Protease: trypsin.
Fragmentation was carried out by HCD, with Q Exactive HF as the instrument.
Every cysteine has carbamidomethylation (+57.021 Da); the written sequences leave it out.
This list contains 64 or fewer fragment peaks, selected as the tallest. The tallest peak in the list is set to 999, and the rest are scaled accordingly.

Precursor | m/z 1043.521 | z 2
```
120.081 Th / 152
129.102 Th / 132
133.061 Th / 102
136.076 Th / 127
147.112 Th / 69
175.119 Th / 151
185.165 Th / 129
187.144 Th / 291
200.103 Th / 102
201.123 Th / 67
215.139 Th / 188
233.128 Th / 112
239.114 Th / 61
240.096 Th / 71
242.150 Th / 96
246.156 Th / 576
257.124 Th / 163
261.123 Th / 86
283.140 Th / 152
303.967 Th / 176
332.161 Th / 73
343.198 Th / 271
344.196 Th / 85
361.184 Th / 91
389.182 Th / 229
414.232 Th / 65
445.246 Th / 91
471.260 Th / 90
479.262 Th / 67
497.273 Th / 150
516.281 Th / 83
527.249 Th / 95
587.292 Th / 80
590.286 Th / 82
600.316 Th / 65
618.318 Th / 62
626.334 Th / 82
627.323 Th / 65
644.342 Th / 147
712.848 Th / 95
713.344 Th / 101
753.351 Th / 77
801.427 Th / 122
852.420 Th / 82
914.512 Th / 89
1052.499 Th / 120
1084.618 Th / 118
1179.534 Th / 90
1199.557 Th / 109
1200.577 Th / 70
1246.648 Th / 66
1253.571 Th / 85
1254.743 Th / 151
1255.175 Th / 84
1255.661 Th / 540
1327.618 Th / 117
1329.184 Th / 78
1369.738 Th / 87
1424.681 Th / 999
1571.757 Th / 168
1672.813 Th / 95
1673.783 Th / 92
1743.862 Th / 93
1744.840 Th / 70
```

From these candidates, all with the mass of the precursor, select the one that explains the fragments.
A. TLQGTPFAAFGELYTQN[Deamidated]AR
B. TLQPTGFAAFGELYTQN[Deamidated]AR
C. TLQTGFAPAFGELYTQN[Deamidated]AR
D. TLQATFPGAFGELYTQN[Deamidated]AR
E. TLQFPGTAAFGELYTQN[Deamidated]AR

Candidate D. b and y ion matches: 10 for A, 10 for B, 10 for C, 16 for D and 11 for E.

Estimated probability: 0.99
Fragment assignments:
y1: 175.119
y2: 246.156
y3: 361.184
y5: 590.286
y6: 753.351
y9: 1052.499
y10: 1199.557
y12: 1327.618
y13: 1424.681
y13++: 712.848
y14: 1571.757
y15: 1672.813
y16: 1743.862
b2: 215.139
b3: 343.198
b4: 414.232
y11-NH3: 1253.571
b5-H2O: 497.273
b6-H2O: 644.342
a2: 187.144
QA internal: 200.103
LQ internal: 242.150
F immonium: 120.081
Y immonium: 136.076
y13++ 13C: 713.344